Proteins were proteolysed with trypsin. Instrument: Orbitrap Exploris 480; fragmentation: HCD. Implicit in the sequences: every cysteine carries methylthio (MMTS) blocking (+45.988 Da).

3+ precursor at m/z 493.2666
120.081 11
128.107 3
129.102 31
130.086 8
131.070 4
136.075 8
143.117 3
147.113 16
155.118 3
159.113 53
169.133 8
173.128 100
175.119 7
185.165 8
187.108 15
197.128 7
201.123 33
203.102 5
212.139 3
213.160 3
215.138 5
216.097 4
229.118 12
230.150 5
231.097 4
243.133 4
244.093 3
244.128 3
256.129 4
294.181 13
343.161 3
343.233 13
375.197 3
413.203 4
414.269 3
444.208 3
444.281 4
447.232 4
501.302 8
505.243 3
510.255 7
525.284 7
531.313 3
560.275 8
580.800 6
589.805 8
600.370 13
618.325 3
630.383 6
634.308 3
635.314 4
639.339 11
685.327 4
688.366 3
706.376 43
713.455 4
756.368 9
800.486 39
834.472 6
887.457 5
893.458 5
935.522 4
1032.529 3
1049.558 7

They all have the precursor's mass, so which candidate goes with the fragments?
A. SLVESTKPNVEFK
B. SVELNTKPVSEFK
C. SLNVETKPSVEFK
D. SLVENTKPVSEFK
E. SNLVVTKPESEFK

The answer is D, SLVENTKPVSEFK.

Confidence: 0.99
Ions assigned:
y1 +K	147.113
y2 +F	294.181
y4 +SE	510.255
y6 +PV	706.376
y7 +K	834.472
y8 +T	935.522
y9 +N	1049.558
y9++	525.284
y10++ +E	589.805
y11++ +V	639.339
b2 +SL	201.123
y1-H2O	129.102
y1-NH3	130.086
y6-H2O	688.366
y9-NH3	1032.529
y10-H2O++	580.800
a2	173.128
internal-VS-CO	159.113
internal-PV-CO	169.133
internal-LV-CO	185.165
internal-VS	187.108
internal-PV	197.128
internal-TK-H2O	212.139
internal-LV	213.160
internal-NT	216.097
internal-VE	229.118
internal-TK	230.150
internal-EN	244.093
internal-VEN	343.161
internal-PVSE	413.203
internal-VENT	444.208
internal-PVSEF	560.275
imm(F)	120.081